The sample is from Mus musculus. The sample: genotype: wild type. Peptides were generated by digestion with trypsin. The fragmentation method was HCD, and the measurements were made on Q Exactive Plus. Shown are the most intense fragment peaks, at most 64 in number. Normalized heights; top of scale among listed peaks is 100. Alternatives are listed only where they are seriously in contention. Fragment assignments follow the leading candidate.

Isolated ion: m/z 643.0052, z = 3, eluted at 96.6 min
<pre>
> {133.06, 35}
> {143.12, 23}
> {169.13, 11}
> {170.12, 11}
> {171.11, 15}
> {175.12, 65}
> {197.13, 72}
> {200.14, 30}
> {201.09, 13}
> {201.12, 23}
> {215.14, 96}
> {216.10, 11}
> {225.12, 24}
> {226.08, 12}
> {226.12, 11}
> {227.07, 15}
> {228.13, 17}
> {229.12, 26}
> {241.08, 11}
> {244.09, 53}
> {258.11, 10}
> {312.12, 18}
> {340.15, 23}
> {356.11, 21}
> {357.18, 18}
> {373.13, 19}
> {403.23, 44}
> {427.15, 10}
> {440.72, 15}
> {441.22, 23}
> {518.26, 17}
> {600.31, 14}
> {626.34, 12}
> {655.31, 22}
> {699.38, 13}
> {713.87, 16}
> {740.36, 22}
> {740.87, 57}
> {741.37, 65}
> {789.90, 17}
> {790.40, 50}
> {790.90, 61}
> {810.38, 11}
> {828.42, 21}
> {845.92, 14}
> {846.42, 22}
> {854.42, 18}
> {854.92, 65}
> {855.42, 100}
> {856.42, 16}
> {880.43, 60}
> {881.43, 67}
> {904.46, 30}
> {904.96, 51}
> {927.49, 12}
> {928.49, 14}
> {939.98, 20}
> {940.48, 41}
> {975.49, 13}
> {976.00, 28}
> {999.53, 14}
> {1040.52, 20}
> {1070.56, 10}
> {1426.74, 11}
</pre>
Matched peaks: {"y1+": 175.12, "y6+": 626.34, "y13+": 1426.74, "y13++": 713.87, "b2+": 228.13, "b9+": 940.48, "a2+": 200.14}
ID: [Carbamidomethyl]-VASSVPVENFTIHGGLSR (long shot)
Neutral mass: 1925.994 Da